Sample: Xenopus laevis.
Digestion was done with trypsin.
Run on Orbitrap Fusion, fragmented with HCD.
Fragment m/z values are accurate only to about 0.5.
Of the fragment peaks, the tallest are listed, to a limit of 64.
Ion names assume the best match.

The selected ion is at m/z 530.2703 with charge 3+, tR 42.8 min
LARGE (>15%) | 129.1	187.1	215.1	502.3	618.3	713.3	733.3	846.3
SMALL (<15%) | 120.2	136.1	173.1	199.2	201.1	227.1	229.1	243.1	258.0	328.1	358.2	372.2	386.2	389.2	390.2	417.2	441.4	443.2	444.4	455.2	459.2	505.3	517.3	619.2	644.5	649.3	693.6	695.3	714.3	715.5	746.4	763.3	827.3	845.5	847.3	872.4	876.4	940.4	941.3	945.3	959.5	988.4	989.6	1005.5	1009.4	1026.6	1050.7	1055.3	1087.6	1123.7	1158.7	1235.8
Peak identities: none made
Sequence: no peptide assigned
Observed mass: 1587.789 Da